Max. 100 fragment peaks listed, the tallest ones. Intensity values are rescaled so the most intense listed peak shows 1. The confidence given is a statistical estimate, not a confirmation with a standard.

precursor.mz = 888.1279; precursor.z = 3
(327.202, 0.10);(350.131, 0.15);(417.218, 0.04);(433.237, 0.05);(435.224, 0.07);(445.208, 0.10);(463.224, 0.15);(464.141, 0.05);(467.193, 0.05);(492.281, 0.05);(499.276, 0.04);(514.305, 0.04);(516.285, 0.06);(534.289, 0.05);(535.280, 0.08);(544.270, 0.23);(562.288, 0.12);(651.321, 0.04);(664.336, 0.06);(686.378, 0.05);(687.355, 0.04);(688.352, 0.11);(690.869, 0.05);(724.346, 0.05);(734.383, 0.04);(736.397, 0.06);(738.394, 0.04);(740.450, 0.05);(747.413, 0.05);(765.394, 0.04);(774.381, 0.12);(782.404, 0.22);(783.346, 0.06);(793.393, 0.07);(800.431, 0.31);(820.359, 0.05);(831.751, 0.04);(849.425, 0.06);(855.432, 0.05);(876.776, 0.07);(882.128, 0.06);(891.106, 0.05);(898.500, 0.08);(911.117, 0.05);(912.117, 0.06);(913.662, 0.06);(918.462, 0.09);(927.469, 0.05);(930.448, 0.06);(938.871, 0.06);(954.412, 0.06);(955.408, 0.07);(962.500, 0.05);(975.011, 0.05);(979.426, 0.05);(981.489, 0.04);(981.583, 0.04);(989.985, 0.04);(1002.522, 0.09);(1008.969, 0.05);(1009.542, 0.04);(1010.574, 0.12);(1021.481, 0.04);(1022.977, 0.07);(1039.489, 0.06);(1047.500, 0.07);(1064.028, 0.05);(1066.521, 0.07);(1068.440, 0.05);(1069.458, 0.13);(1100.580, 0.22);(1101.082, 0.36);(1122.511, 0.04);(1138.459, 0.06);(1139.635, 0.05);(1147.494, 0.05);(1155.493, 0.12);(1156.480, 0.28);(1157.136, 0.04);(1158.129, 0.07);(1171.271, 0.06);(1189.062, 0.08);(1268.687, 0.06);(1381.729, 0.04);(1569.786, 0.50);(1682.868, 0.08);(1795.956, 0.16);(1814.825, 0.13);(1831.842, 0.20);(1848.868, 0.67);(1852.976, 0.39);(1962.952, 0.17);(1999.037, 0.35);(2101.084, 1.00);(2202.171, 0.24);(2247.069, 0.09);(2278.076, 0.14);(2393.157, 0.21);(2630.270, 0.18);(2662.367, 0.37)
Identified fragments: 1569.786 (y14), 1682.868 (y15), 1795.956 (y16), 1852.976 (y17), 2101.084 (y19), 1100.580 (y20^2), 1157.136 (y21^2), 350.131 (b3), 463.224 (b4), 562.288 (b5), 918.462 (y17-NH3^2), 445.208 (b4-H2O), 544.270 (b5-H2O), 849.425 (b8-H2O), 962.500 (b9-H2O), 975.011 (b18-H2O^2), 435.224 (a4), 882.128 (parent-H2O^3), 2662.367 (parent), 327.202 (int. PTK), 1101.082 (y20^2 iso1)
Top hit: EGYIVTFGIIPTKPETGYGYIESK
Certainty: highly likely, 90%
Modifications: none
Chemical formula: C125H188N26O38
Calculated mass: 2661.3578 Da
Intensity explained: 38%
Measured neutral mass: 2661.362 Da
Residues the ladder does not order: E1-Y3, T6-F7, P11-K24

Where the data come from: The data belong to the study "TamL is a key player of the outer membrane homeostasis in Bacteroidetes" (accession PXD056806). In terms of species, the sample is from Flavobacterium johnsoniae. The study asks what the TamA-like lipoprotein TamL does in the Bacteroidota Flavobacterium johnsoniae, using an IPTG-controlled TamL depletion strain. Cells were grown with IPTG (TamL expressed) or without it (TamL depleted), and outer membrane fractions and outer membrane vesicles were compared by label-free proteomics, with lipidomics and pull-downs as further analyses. Sample conditions: medium: CYE medium. The digestion used trypsin. Recorded on timsTOF Pro.